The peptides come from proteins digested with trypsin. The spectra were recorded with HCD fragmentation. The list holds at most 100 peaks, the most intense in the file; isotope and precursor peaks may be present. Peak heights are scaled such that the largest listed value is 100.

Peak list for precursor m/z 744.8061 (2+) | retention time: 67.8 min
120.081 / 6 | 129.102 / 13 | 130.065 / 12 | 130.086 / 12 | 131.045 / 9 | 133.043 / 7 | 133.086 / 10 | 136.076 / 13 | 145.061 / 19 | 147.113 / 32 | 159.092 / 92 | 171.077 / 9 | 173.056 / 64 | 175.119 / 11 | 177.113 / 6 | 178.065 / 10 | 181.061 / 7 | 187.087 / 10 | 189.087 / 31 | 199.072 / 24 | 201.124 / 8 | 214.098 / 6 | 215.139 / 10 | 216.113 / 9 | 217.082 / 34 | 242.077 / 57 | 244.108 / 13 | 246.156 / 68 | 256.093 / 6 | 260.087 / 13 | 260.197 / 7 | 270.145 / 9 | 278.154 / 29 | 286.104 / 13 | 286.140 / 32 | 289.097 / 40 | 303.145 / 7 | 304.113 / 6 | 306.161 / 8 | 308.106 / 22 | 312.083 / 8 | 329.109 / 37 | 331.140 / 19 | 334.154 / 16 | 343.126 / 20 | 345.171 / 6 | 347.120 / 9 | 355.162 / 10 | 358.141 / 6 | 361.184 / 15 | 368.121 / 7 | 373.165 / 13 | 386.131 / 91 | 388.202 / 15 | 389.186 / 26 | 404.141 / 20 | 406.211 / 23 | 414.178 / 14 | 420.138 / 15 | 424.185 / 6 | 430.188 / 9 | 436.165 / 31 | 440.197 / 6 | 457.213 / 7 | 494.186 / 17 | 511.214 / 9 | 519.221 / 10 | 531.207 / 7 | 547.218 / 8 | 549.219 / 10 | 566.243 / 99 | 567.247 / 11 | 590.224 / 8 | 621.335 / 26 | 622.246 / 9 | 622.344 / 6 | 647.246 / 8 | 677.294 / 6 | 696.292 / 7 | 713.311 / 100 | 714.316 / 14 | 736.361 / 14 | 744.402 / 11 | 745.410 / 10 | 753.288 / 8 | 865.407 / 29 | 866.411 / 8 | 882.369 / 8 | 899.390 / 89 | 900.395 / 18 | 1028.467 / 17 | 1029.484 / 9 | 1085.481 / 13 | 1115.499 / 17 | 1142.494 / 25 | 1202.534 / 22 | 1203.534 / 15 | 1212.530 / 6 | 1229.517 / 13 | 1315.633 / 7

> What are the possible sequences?
(+43.01)-SESGWWFC(+57.02)QMK
Reliability: confident

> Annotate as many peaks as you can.
147.113 is y1 | 278.154 is y2 | 406.211 is y3 | 566.243 is y4 | 713.311 is y5 | 899.390 is y6 | 1142.494 is y8 | 1229.517 is y9 | 131.045 is b1 | 260.087 is b2 | 347.120 is b3 | 404.141 is b4 | 590.224 is b5 | 129.102 is y1-H2O | 130.086 is y1-NH3 | 388.202 is y3-H2O | 389.186 is y3-NH3 | 549.219 is y4-NH3 | 882.369 is y6-NH3 | 242.077 is b2-H2O | 329.109 is b3-H2O | 386.131 is b4-H2O | 145.061 is int(SG) | 189.087 is int(ES-CO) | 199.072 is int(ES-H2O) | 216.113 is int(GW-CO) | 217.082 is int(ES) | 244.108 is int(GW) | 289.097 is int(C(+57.02)Q) | 306.161 is int(WF-CO) | 308.106 is int(FC(+57.02)) | 331.140 is int(SGW) | 334.154 is int(WF) | 345.171 is int(WW-CO) | 373.165 is int(WW) | 420.138 is int(C(+57.02)QM) | 430.188 is int(GWW) | 436.165 is int(FC(+57.02)Q) | 494.186 is int(WFC(+57.02)) | 622.246 is int(WFC(+57.02)Q) | 120.081 is imm(F) | 133.043 is imm(C(cam)) | 159.092 is imm(W) | 567.247 is y4 isotope | 714.316 is y5 isotope | 900.395 is y6 isotope

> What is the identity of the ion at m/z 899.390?
Ion y6 is the peak at m/z 899.390: the last 6 residues (WFCQMK), charge 1+.